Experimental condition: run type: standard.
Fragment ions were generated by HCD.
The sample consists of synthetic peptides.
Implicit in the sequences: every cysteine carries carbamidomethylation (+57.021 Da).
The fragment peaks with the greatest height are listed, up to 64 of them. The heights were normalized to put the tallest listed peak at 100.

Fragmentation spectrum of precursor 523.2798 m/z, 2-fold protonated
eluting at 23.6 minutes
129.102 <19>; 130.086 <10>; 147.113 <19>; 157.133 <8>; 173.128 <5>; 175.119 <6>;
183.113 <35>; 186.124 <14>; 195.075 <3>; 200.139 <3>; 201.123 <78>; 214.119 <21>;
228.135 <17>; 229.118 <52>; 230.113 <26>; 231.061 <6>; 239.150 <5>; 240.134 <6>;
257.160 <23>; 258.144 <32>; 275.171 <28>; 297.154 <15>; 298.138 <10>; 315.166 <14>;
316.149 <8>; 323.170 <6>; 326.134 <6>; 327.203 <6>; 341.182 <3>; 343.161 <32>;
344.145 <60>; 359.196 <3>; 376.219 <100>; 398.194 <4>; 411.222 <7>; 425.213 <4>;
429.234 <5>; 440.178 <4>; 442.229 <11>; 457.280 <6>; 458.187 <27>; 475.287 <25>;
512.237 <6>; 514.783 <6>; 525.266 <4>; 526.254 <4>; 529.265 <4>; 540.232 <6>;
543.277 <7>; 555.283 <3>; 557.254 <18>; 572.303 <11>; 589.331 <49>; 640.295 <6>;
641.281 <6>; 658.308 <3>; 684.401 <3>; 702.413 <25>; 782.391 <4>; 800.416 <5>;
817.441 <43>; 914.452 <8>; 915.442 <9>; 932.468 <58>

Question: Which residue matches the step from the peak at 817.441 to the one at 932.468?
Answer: The gap amounts to 115.027; the matching residue is aspartate (D) at residue mass 115.027.

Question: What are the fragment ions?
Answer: 129.102 y1-18, 130.086 y1-17, 147.113 y1, 186.124 int(NV-28), 200.139 int(IN-28), 201.123 a2, 214.119 int(NV), 228.135 int(IN), 229.118 b2, 230.113 int(TQ), 231.061 int(DD), 257.160 y2-18, 258.144 y2-17, 275.171 y2, 297.154 int(NVT-18), 315.166 int(NVT), 316.149 a3, 326.134 b3-18, 327.203 int(INV), 343.161 int(DIN), 344.145 b3, 359.196 y3-17, 376.219 y3, 442.229 int(DINV), 457.280 y4-18, 458.187 int(DDIN), 475.287 y4, 572.303 y5-17, 589.331 y5, 684.401 y6-18, 702.413 y6, 800.416 y7-17, 817.441 y7, 914.452 y8-18, 915.442 y8-17, 932.468 y8

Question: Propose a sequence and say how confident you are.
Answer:
1. IDDINVTQK: 99%

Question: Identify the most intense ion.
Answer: m/z 376.219 is identified as y3, representing the last 3 residues (TQK), charge 1+.

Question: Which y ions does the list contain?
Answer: y1, y2, y3, y4, y5, y6, y7 and y8.